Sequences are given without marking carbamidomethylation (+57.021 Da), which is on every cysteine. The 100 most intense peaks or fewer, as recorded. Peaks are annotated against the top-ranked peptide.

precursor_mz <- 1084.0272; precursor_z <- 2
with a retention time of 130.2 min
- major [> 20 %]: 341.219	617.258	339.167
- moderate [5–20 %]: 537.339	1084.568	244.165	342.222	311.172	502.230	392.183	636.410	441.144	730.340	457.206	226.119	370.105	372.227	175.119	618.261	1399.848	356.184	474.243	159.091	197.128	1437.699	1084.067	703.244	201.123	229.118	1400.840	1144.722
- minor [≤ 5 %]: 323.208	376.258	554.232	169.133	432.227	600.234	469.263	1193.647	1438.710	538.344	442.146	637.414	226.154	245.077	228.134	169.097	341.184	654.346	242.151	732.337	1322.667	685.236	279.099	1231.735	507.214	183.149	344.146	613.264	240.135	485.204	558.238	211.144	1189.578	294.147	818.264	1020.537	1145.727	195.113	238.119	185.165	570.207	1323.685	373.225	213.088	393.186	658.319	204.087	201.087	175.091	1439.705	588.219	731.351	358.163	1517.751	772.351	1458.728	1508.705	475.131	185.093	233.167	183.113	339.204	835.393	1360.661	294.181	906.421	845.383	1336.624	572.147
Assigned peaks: y2 = 244.165, y3 = 341.219, y5 = 537.339, y6 = 636.410, y11 = 1193.647, y13 = 1437.699, b3 = 339.167, b4 = 502.230, b5 = 617.258, b6 = 730.340, y2-H2O = 226.154, y3-H2O = 323.208, b4-NH3 = 485.204, b5-NH3 = 600.234, a3 = 311.172, VP-CO internal = 169.133, PP internal = 195.113, VP internal = 197.128, DL-CO internal = 201.123, NL internal = 228.134, DL internal = 229.118, DE internal = 245.077, YD internal = 279.099, PVP internal = 294.181, DLD internal = 344.146, LDE internal = 358.163, LYD internal = 392.183, DEDD internal = 475.131, y3 13C = 342.222, LYD internal 13C = 393.186, y5 13C = 538.344, b5 13C = 618.261, y6 13C = 637.414, y13 13C = 1438.710, y13 13C2 = 1439.705
Top candidate: (pyro)-QNLYDLDEDDDIVVPVPPK (99%)
Precursor error: +1.4 ppm
Cleavages seen: 9 of 18
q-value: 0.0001
Protein: Polymerase delta-interacting protein 3 (Poldip3, Q8BG81)
Organism: Mus musculus
Measured neutral mass: 2166.040 Da
Residues the ladder does not order: Q1-L3, D7-E8, D9-V13, P15-V16, P18-K19

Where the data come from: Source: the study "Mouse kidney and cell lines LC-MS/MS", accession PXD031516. Source species: Mus musculus. Recorded for this sample: genotype: wild type. Digestion of the proteins employed trypsin. Dissociation method: HCD.